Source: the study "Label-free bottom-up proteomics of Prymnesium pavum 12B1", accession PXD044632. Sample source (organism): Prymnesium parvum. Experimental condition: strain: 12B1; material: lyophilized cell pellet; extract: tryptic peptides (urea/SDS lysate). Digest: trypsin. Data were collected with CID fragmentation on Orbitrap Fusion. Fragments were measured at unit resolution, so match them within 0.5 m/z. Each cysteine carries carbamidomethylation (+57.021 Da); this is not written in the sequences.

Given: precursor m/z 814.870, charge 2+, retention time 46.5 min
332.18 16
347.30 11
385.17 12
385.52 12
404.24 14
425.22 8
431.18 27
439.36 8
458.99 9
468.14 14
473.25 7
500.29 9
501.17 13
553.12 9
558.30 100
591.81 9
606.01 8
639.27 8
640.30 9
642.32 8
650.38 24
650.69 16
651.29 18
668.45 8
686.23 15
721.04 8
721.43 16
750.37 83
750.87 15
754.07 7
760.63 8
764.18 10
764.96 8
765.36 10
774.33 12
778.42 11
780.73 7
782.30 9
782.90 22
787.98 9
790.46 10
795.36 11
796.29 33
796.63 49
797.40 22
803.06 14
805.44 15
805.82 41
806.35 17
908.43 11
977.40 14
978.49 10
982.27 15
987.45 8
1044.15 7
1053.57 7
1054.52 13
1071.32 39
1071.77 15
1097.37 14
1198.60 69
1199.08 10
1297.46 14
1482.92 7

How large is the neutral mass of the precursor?
1627.725 Da, obtained as 2 × (m/z − 1.00728).

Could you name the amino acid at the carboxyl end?
R, that is, arginine.

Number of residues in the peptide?
14 residues long.

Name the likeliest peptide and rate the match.
AM[Oxidation]IVTDNM[Oxidation]YPNTAR (firm)

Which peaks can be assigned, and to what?
347.30: y3, 558.30: y5, 721.43: y6, 982.27: y8, 1097.37: y9, 1198.60: y10, 1297.46: y11, 332.18: b3, 431.18: b4, 908.43: b8, 1071.32: b9, 1053.57: b9-H2O, 1054.52: b9-NH3, 805.82: precursor-H2O^2+

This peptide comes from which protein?
Inositol 2-dehydrogenase (AB1Y20_004409, A0AB34IW94), residues 318 to 331.

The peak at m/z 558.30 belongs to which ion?
Peak m/z 558.30 -> y5: the last 5 residues (PNTAR), charge 1+.